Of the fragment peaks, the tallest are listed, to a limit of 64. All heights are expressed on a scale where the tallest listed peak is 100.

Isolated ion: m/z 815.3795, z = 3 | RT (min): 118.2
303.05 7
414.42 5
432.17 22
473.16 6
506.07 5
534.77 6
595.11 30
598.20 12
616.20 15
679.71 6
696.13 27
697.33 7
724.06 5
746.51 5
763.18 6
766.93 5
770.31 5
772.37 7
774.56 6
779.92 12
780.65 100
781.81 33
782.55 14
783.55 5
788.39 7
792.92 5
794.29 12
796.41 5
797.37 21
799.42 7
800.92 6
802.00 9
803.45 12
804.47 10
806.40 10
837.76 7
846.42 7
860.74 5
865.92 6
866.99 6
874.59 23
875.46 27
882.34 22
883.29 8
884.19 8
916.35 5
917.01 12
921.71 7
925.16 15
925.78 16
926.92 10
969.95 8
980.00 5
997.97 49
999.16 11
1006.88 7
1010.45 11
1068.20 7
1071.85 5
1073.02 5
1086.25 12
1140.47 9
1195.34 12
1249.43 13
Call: [+229.1629]-TVN[-17.0265]DLEDSYGQQWTYEQR (60%)
Observed mass: 2443.117 Da
Annotation: [(432.17, "y_3"), (595.11, "y_4"), (696.13, "y_5"), (882.34, "y_6"), (1010.45, "y_7"), (1195.34, "y_9"), (598.20, "y_9(2+)"), (679.71, "y_10(2+)"), (780.65, "y_12(2+)"), (1086.25, "b_8"), (1249.43, "b_9"), (874.59, "b_13(2+)"), (925.78, "b_14(2+)"), (1006.88, "b_15(2+)"), (616.20, "b_9-H2O(2+)"), (865.92, "b_13-H2O(2+)"), (916.35, "b_14-H2O(2+)"), (997.97, "b_15-H2O(2+)"), (883.29, "y_6 iso1")]

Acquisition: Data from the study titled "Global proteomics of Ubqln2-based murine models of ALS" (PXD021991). The study covers Homo sapiens and Mus musculus. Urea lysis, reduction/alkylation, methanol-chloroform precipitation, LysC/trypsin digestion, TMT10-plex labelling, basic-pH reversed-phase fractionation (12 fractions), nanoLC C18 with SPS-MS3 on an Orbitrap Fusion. The sample: material: hippocampus; tmt channels: Ubqln2 knockout and wild type littermates mixed; method: TMT10-plex SPS-MS3, Orbitrap Fusion; fraction: 9. Digestion protease: trypsin. Fragmentation | CID. Fragment m/z values are accurate only to about 0.5.